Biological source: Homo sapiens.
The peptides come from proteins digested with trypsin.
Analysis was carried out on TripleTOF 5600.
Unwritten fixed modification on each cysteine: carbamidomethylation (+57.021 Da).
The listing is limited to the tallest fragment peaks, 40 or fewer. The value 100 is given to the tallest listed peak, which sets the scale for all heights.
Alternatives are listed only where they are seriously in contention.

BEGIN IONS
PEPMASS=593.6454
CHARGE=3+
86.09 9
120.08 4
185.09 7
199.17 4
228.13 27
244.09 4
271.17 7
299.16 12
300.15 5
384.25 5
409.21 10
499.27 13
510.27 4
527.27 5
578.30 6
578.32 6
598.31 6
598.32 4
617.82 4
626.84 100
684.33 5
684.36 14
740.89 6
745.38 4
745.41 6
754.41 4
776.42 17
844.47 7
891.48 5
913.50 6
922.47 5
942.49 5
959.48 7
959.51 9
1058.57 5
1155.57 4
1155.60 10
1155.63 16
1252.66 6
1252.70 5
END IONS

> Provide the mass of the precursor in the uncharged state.
Result 1777.914 Da; calc: (m/z − 1.00728) × 3.

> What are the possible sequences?
- AGVALDPPVDVFVHQSK, 0.99

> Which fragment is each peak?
[(409.21, "int DPPV"), (499.27, "y4"), (527.27, "b6"), (578.32, "y10^2"), (598.32, "y5"), (617.82, "y11-H2O^2"), (626.84, "y11^2"), (684.36, "y12^2"), (740.89, "y13^2"), (745.41, "y6"), (776.42, "y14^2"), (844.47, "y7"), (959.48, "y8"), (1058.57, "y9"), (1155.60, "y10"), (1252.66, "y11")]

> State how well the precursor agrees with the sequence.
Using the theoretical m/z of 593.6527, one obtains an error of -12.3 ppm.